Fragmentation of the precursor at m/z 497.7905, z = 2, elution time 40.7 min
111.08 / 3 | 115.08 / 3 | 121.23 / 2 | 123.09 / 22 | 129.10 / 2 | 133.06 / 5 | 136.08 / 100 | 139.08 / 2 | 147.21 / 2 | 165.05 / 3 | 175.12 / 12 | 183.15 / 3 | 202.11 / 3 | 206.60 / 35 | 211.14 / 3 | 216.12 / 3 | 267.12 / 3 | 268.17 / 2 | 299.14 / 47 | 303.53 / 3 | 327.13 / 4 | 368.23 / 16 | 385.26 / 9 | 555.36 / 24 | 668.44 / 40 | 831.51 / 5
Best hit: YYLGLPIR 0.99
Monoisotopic mass: 993.5648 Da
Mass error: +1.7 ppm
Share of listed intensity explained: 74%
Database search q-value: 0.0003
Observed mass: 993.566 Da
Peak annotations:
111.08 / 3 ? | 115.08 / 3 ? | 121.23 / 2 ? | 123.09 / 22 ? | 129.10 / 2 ? | 133.06 / 5 ? | 136.08 / 100 Imm-Y | 139.08 / 2 ? | 147.21 / 2 ? | 165.05 / 3 ? | 175.12 / 12 y1 | 183.15 / 3 internal-LP-CO | 202.11 / 3 ? | 206.60 / 35 ? | 211.14 / 3 internal-LP | 216.12 / 3 ? | 267.12 / 3 ? | 268.17 / 2 internal-GLP | 299.14 / 47 a2 | 303.53 / 3 ? | 327.13 / 4 b2 | 368.23 / 16 y3-NH3 | 385.26 / 9 y3 | 555.36 / 24 y5 | 668.44 / 40 y6 | 831.51 / 5 y7

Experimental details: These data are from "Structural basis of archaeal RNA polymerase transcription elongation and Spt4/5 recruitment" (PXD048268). This one is from Pyrococcus furiosus. Experimental condition: material: His-tag affinity eluate from cell lysate; genotype: His-tagged rpoD (RNA polymerase subunit D); treatment: pulldown bait: His-tagged RNA polymerase; time: 12 hours growth; medium: half-strength SME with yeast extract, peptone, pyruvate; setting: 95 °C, anaerobic. The protease used was trypsin. Spectra were acquired on Q Exactive HF.